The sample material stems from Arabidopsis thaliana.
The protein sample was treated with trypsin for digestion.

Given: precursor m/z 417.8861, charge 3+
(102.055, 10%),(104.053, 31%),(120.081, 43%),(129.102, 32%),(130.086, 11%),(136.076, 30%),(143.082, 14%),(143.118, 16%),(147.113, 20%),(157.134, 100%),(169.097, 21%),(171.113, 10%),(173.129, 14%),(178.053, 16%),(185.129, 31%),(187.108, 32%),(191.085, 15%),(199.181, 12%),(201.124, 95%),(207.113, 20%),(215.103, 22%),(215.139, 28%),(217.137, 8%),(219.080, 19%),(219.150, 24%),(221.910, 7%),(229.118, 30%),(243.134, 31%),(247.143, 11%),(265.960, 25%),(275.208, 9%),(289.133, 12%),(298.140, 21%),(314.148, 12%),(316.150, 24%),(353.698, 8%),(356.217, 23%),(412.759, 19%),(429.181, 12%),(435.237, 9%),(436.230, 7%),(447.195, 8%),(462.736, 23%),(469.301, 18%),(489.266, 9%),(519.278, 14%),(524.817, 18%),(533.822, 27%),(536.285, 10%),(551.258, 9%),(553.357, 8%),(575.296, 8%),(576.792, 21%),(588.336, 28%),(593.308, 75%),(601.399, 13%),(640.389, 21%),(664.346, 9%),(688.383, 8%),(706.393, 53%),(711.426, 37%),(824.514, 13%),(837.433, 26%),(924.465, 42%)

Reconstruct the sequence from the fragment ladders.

The precursor has m/z 417.8861 and charge 3+, which gives a neutral mass of 1250.636 Da.

y-ion series, C-terminus onward, starting at 19.018 (water plus a proton):
y1 147.113: +128.095 = K
y2 275.208: +128.095 = K
y3 435.237: +160.029 = C(+57.02)
y4 536.285: +101.048 = T
y5 593.308: +57.023 = G
y6 706.393: +113.085 = L/I
y7 837.433: +131.040 = M
y8 924.465: +87.032 = S
End of the y ladder to MH+: 327.18 = a stretch that the mass alone does not identify

From these steps alone: <gap 327.18>SMLGTC[Carbamidomethyl]KK. L is written for L/I.

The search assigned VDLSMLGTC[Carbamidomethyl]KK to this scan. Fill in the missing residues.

327.18 Da is VDL, whose residues add up to 327.179.
Its calculated mass is 1250.636 Da, and the precursor gives 1250.636.

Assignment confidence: 0.99
What each peak is: {"y5+": 593.31, "y6+": 706.39, "y8+": 924.47, "y1-H2O+": 129.10, "a2+": 187.11, "imm M": 104.05, "y7+": 837.43, "int. DLS": 316.15, "y8++": 462.74, "b2+": 215.10, "y10++": 576.79, "int. DLS-H2O": 298.14, "y1+": 147.11, "y9++": 519.28, "y1-NH3+": 130.09, "y4+": 536.29, "y2+": 275.21, "y3+": 435.24, "y6++": 353.70, "y5-H2O+": 575.30, "y6-H2O+": 688.38}